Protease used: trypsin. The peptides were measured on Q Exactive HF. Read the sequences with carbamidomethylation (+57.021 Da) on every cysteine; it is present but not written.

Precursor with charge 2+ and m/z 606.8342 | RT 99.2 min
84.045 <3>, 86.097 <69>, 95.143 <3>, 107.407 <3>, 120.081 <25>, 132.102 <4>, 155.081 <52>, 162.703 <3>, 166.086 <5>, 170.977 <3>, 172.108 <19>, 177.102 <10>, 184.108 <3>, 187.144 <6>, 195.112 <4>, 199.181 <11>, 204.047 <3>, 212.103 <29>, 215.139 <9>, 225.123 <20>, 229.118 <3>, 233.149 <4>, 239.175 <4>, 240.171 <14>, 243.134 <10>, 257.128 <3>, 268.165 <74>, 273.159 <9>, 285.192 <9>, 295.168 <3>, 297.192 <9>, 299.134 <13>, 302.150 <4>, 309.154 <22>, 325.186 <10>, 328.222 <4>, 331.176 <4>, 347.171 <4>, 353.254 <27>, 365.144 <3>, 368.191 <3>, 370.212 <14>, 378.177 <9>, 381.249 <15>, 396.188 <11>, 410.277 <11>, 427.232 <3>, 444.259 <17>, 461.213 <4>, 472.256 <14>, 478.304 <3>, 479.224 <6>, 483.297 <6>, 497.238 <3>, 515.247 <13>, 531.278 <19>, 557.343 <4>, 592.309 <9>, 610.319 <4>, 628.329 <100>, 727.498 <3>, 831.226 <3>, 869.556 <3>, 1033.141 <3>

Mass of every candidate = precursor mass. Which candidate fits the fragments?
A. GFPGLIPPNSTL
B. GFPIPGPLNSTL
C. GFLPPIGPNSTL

A.

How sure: firm, 99%
Peak identities: y1 (132.102), y2 (233.149), y5 (531.278), y6 (628.329), b3 (302.150), b5 (472.256), y2-H2O (215.139), y6-H2O (610.319), a2 (177.102), a5 (444.259), internal PGL (268.165), internal PNS (299.134), internal PPN (309.154), internal PGLI (381.249), internal PPNS (396.188), internal PGLIP (478.304), internal PPNST (497.238), immonium L/I (86.097), immonium F (120.081)